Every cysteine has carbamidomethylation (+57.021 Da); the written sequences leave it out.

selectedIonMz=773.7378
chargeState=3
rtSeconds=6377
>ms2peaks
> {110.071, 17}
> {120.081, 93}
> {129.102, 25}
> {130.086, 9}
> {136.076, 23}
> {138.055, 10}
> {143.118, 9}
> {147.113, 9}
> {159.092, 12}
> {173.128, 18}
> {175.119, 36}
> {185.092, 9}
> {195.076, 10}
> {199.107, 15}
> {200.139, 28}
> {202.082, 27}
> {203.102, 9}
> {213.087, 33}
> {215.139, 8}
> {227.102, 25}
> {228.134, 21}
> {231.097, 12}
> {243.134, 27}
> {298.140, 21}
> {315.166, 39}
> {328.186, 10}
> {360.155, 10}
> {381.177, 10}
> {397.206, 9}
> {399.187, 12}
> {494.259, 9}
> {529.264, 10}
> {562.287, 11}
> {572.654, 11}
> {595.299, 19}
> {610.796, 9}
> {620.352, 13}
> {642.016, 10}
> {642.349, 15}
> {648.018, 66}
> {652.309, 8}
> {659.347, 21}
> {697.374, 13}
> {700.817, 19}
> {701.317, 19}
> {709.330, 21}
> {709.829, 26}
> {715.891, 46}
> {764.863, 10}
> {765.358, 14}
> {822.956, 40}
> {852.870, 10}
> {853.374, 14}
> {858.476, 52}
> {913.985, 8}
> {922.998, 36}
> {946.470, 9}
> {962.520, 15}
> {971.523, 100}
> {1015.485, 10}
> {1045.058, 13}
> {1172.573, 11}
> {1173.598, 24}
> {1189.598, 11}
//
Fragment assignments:
- 175.119: y1
- 1189.598: y10
- 595.299: y10(2+)
- 659.347: y11(2+)
- 715.891: y12(2+)
- 822.956: y14(2+)
- 858.476: y15(2+)
- 922.998: y16(2+)
- 971.523: y17(2+)
- 648.018: y17(3+)
- 1045.058: y18(2+)
- 231.097: b2
- 1172.573: y10-NH3
- 913.985: y16-H2O(2+)
- 962.520: y17-H2O(2+)
- 213.087: b2-H2O
- 360.155: b3-H2O
- 203.102: a2
- 199.107: int(PE-CO)
- 215.139: int(TI)
- 227.102: int(PE)
- 243.134: int(EI)
- 298.140: int(PEA)
- 399.187: int(PEAT)
- 120.081: Imm-F
Matches:
1. ETFPEATIIKPAEIFGREDR (90%)
Mass error: +0.4 ppm
Explained intensity: 56%
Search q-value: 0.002
Neutral mass: 2318.192 Da

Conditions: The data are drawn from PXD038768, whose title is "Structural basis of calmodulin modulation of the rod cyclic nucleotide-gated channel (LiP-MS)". The biological material was derived from Bos taurus. Conditions of this sample: material: rod outer segment membranes. Digestion of the proteins employed trypsin. Spectra were recorded on Orbitrap Exploris 480 using HCD fragmentation.